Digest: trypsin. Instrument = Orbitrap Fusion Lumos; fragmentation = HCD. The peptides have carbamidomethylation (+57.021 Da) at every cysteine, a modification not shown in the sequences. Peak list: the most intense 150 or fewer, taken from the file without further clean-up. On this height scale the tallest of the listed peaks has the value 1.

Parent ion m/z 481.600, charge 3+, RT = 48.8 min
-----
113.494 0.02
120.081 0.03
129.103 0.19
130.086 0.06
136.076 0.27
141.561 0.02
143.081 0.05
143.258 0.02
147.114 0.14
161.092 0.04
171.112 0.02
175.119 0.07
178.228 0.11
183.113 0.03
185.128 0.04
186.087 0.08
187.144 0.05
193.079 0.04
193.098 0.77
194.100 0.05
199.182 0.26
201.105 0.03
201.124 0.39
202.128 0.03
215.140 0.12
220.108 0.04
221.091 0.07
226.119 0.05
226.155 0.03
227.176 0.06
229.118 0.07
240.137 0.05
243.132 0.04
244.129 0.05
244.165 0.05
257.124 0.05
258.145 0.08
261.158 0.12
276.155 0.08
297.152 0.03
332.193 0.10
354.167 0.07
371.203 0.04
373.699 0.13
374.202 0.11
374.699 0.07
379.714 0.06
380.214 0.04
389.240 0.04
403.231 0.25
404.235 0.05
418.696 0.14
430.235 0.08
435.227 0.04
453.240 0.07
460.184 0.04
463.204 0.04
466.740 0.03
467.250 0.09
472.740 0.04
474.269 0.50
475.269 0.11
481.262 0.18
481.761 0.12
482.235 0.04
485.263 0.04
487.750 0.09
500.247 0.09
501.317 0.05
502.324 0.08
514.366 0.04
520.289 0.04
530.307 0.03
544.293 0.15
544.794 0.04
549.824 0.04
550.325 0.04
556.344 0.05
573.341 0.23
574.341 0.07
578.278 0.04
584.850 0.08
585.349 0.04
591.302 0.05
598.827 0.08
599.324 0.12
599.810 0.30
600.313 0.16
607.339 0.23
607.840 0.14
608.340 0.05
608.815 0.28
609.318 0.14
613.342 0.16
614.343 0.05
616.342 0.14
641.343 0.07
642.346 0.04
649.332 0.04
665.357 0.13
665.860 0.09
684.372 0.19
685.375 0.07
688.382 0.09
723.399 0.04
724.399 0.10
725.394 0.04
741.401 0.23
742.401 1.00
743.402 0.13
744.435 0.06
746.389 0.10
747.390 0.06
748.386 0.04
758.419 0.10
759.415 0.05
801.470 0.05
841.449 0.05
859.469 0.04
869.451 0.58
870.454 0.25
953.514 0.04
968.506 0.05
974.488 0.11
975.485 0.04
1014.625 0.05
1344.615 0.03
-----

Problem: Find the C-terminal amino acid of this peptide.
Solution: Arginine (R)

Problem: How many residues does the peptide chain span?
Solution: The peptide has 12 residues.

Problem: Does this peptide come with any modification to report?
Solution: Modifications to report: none.

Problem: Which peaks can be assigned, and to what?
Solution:
175.119	y1 +R
501.317	y4 +QVV
616.342	y5 +D
744.435	y6 +K
859.469	y7 +D
430.235	y7++
974.488	y8 +D
487.750	y8++
544.293	y9++ +L
608.815	y10++ +E
665.357	y11++ +I
227.176	b2 +II
599.324	y5-NH3
841.449	y7-H2O
599.810	y10-H2O++
199.182	a2
544.794	y9++ isotope
600.313	y10-H2O++ isotope
609.318	y10++ isotope
665.860	y11++ isotope
975.485	y8 isotope

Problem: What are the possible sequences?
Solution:
#1 IIELDDKDQVVR | 99%
Another precursor seems to contribute: DLDRIAGQVAAANK, charge 3, m/z 481.26; its peaks: y1 147.114, b2 229.118, y2 261.158, y3 332.193, y4 403.231, y5 474.269, b4 500.247, y6 573.341, b6 684.372, y8 758.419, b8 869.451